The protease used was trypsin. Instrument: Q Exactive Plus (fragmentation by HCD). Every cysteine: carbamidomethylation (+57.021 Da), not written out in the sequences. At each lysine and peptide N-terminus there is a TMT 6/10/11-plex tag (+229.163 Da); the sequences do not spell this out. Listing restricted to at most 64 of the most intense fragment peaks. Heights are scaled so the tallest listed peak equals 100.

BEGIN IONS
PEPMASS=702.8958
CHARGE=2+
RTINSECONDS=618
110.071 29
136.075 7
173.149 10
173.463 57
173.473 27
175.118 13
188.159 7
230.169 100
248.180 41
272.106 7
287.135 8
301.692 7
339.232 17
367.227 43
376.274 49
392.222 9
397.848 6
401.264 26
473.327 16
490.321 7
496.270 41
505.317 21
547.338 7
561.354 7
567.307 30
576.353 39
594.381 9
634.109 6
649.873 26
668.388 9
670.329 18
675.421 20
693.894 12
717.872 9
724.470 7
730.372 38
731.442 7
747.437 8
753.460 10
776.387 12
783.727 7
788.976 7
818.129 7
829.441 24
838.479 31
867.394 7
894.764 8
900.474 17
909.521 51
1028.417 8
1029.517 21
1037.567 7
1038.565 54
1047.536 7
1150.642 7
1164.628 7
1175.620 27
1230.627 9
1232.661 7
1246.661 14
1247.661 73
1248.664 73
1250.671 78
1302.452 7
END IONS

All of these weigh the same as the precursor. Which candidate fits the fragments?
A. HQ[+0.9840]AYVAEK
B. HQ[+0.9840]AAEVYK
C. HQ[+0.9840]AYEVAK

A, sequence HQ[+0.9840]AYVAEK. Tally of matched b and y ions: 14 for A, 8 for B and 10 for C.

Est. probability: 99%
Assignments:
230.169 cleaved tag
1038.565 y7
909.521 y6
376.274 y1
367.227 b1
496.270 b2
576.353 y3
730.372 b4
838.479 y5
567.307 b3
110.071 imm. H
829.441 b5
1029.517 b7
505.317 y2
675.421 y4
900.474 b6
339.232 a1
693.894 precursor-H2O(2+)
136.075 imm. Y